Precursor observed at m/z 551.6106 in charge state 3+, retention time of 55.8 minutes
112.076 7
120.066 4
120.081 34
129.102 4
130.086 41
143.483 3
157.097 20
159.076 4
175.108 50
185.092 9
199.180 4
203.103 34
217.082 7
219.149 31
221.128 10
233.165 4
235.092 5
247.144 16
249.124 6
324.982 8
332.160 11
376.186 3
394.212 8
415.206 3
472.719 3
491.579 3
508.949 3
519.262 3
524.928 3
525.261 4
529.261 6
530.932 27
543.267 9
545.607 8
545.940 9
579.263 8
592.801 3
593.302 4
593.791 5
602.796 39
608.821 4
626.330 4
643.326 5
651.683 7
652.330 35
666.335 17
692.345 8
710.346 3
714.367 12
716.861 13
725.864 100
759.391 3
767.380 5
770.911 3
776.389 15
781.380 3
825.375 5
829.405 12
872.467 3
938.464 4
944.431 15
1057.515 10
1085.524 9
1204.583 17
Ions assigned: 120.07 (y1); 235.09 (y2); 579.26 (y5); 692.35 (y6); 829.41 (y7); 415.21 (y7++); 944.43 (y8); 472.72 (y8++); 1057.52 (y9); 529.26 (y9++); 1204.58 (y10); 602.80 (y10++); 652.33 (y11++); 725.86 (y12++); 776.39 (y13++); 203.10 (b2); 767.38 (b13++); 217.08 (y2-H2O); 593.79 (y10-H2O++); 643.33 (y11-H2O++); 716.86 (y12-H2O++); 185.09 (b2-H2O); 332.16 (b3-H2O); 175.11 (a2); 545.61 (precursor-H2O+++); 545.94 (precursor-NH3+++); 219.15 (internal FV-CO); 221.13 (internal TF-CO); 247.14 (internal FV); 249.12 (internal TF); 376.19 (internal FLD); 394.21 (internal FVF); 120.08 (immonium F)
ID: TTFVFLDHLKDTDT
How sure: secure, 99%
Lower-ranked matches: nothing close
Mods: none; Theoretical neutral mass: 1651.8094 Da; Error: +0.4 ppm; Matched intensity: 70%; Bond coverage: 11 of 13; Protein's organism: Caenorhabditis elegans; Observed mass: 1651.810 Da; Specificity: one end was not made by the enzyme

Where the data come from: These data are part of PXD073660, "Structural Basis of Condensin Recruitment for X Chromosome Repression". Species of origin: Caenorhabditis elegans. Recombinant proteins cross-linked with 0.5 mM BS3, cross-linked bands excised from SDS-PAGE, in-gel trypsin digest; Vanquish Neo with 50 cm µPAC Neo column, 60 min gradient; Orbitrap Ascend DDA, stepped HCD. The proteins underwent trypsin digestion. For these measurements the instrument was Orbitrap Ascend.